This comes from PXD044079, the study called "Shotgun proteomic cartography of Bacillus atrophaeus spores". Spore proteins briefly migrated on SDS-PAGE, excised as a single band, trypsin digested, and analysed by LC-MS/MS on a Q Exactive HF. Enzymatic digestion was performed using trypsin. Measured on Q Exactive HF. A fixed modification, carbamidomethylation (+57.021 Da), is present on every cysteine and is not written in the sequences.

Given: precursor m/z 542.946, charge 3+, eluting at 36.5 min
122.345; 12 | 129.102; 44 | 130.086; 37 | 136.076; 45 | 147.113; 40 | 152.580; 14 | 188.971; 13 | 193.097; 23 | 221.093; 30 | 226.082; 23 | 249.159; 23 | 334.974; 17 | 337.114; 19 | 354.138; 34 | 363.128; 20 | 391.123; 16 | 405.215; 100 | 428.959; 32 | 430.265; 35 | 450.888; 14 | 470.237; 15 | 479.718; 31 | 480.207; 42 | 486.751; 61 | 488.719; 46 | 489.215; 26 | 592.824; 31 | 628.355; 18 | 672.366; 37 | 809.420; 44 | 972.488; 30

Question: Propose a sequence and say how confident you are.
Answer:
* ENQAVIYHQNPSVK, probability 99%

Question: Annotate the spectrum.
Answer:
405.22: y7^2
486.75: y8^2
136.08: Y immonium
809.42: y7
129.10: y1-H2O
147.11: y1
672.37: y6
130.09: y1-NH3
430.27: y4
354.14: b3-H2O
592.82: y10^2
972.49: y8
226.08: b2-H2O